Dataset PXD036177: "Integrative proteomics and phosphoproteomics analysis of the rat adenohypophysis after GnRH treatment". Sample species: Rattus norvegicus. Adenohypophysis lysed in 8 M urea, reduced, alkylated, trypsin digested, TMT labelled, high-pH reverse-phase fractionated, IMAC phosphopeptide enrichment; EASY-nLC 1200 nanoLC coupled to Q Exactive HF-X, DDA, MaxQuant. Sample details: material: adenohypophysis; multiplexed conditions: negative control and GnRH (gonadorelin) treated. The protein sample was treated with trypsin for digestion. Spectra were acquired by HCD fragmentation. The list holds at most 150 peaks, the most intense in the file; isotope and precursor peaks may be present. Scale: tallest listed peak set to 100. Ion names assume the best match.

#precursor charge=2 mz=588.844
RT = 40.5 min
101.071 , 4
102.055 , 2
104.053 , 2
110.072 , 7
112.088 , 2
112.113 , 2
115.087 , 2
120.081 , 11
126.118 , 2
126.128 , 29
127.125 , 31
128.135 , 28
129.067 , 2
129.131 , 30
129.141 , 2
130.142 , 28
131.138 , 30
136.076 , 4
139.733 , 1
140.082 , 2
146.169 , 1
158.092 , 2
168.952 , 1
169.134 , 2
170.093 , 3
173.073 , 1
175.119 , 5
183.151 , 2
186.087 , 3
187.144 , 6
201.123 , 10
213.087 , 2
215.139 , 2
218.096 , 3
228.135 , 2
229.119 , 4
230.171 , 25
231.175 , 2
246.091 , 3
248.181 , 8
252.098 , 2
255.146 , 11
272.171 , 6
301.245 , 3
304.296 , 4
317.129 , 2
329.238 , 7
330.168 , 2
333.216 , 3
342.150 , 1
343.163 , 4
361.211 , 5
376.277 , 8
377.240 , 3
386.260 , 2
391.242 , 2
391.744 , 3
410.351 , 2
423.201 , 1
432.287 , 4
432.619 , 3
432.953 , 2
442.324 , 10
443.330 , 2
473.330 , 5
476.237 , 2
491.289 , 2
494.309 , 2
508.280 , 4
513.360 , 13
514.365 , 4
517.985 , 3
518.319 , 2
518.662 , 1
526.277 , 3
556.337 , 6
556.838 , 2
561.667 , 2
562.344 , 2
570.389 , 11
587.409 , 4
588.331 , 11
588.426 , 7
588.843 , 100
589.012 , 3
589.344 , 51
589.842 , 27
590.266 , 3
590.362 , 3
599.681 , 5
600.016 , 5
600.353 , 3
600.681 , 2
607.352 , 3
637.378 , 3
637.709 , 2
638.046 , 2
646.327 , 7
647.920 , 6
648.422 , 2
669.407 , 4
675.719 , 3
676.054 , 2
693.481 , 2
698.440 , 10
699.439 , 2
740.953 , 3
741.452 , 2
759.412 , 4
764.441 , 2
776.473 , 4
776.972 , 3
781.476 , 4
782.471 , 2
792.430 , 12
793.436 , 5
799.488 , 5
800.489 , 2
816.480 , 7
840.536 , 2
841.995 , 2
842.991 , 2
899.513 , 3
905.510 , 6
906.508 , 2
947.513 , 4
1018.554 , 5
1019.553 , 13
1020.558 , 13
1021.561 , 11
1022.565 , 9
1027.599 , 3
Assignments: [(175.12, "y1+ +R"), (272.17, "y2+ +P"), (669.41, "y6+"), (816.48, "y7+ +F"), (361.21, "b1+ +(+229.16)-M"), (508.28, "b2+ +F"), (607.35, "b3+ +V"), (792.43, "b5+ +GQ"), (905.51, "b6+ +I"), (158.09, "y1-NH3+"), (255.15, "y2-NH3+"), (333.22, "a1+"), (588.84, "precursor++"), (101.07, "Q immonium"), (104.05, "M immonium"), (112.09, "R-NH3 immonium"), (120.08, "F immonium"), (230.17, "cleaved tag"), (126.12, "reporter ion"), (126.13, "reporter ion"), (127.13, "reporter ion"), (128.14, "reporter ion"), (129.13, "reporter ion"), (129.14, "reporter ion"), (130.14, "reporter ion"), (131.14, "reporter ion"), (231.18, "cleaved tag isotope"), (589.34, "precursor++ isotope"), (589.84, "precursor++ 2nd isotope"), (793.44, "b5+ isotope"), (906.51, "b6+ isotope")]
Peptide candidates:
1. (+229.16)-MFVGQIPR, 0.99
Modified residues: a TMT 6/10/11-plex tag on the N-terminus
Elemental formula: C51[13C]4H90N13[15N]O12S
Matched intensity: 55%
Bond coverage: 6 of 7
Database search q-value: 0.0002